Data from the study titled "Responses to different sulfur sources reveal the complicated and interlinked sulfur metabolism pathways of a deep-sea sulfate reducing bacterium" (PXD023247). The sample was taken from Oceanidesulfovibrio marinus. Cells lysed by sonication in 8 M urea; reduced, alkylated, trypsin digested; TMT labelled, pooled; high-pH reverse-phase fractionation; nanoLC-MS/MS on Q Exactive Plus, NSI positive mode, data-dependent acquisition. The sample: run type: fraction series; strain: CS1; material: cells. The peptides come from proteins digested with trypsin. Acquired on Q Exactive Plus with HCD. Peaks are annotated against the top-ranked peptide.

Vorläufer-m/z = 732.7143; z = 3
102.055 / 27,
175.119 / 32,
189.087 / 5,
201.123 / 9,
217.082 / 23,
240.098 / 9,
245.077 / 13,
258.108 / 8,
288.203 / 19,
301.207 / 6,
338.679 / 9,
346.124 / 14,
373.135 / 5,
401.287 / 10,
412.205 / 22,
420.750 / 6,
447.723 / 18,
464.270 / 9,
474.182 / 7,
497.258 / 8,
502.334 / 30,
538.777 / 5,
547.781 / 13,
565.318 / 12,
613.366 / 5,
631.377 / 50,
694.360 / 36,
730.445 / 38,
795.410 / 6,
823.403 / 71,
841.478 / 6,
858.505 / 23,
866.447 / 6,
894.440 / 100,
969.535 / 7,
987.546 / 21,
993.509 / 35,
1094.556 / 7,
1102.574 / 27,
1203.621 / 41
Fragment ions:
y1 +R: 175.119
y2 +L: 288.203
y3 +L: 401.287
y4 +T: 502.334
y5 +E: 631.377
y6 +V: 730.445
y7 +Q: 858.505
y8 +E: 987.546
y9 +D: 1102.574
y10 +T: 1203.621
b1 +(+229.16)-A: 301.207
b2 +Y: 464.270
b3 +T: 565.318
b4 +E: 694.360
b5 +E: 823.403
b6 +A: 894.440
b7 +V: 993.509
b8 +T: 1094.556
y5-H2O: 613.366
y7-NH3: 841.478
y7-H2O^2: 420.750
y8-H2O: 969.535
a5: 795.410
a6: 866.447
int(TD-CO): 189.087
int(VT): 201.123
int(TD): 217.082
int(EQ-H2O): 240.098
int(DE): 245.077
int(EQ): 258.108
int(TDE): 346.124
int(DEQ): 373.135
int(TDEQ): 474.182
imm E: 102.055
Ranked matches:
* (+229.16)-AYTEEAVTDEQVETLLR	99%